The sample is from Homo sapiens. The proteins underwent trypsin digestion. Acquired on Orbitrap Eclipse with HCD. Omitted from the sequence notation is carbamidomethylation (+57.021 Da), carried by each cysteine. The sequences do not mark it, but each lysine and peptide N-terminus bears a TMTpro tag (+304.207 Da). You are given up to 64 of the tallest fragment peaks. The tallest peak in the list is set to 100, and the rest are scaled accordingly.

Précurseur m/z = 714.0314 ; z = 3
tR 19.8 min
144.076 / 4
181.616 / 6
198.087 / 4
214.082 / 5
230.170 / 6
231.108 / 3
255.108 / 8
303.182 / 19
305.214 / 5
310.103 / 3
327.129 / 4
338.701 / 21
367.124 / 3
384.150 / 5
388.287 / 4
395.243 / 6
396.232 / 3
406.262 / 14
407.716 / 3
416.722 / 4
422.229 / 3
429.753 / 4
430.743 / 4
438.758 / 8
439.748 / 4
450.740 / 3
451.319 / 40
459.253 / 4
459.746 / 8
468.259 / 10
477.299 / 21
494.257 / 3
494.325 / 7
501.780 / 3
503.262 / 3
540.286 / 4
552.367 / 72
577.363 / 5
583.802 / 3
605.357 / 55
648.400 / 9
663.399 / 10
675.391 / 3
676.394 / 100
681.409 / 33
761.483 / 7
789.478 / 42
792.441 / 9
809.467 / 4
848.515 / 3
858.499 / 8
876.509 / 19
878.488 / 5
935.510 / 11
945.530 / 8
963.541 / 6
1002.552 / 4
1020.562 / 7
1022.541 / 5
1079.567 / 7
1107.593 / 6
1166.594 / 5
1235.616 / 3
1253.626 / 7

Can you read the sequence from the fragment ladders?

The neutral mass of the precursor (m/z 714.0314, 3+) is 2139.072 Da.

From the C-terminus, the y series, with water plus one proton (19.018) as its origin:
y1 451.319: +432.301 = K(+304.21)
y2 552.367: +101.048 = T
y3 681.409: +129.042 = E
y4 809.467: +128.058 = Q
What remains between the final y ion and the whole peptide (MH+)? 1330.61 = unidentified residues

In the b series, reading runs from the N-terminus and begins at a proton (1.007):
b1 406.262: +405.255 = T with the terminal +304.21
b2 477.299: +71.037 = A
b3 605.357: +128.058 = Q
b4 676.394: +71.037 = A
b5 789.478: +113.084 = L/I
b6 876.509: +87.031 = S
b7 963.541: +87.032 = S
b8 1020.562: +57.021 = G
b9 1107.593: +87.031 = S

Between the cleavages of b 1107.593 and y 809.467, by the precursor mass: 224.03 = unidentified residues

Putting the steps together: TAQALSSGS<gap 224.03>QETK. This is not a full sequence. I and L are not distinguished.

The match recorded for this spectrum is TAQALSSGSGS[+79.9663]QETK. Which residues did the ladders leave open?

224.03: GS[+79.9663], 224.020 by calculation
Peptide mass: 2139.071 Da (calculated).

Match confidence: 99%
Annotated peaks: 305.214 [intact tag], 396.232 [y4-H2O^2], 406.262 [b1], 439.748 [y5-H3PO4^2], 451.319 [y1], 468.259 [y6-H3PO4^2], 477.299 [b2], 540.286 [y8-H3PO4^2], 552.367 [y2], 577.363 [a3], 583.802 [y9-H3PO4^2], 605.357 [b3], 648.400 [a4], 663.399 [y3-H2O], 676.394 [b4], 681.409 [y3], 761.483 [a5], 789.478 [b5], 792.441 [y4-NH3], 809.467 [y4], 848.515 [a6], 858.499 [b6-H2O], 876.509 [b6], 878.488 [y5-H3PO4], 935.510 [y6-H3PO4], 945.530 [b7-H2O], 963.541 [b7], 1002.552 [b8-H2O], 1020.562 [b8], 1022.541 [y7-H3PO4], 1079.567 [y8-H3PO4], 1107.593 [b9], 1166.594 [y9-H3PO4], 1253.626 [y10-H3PO4]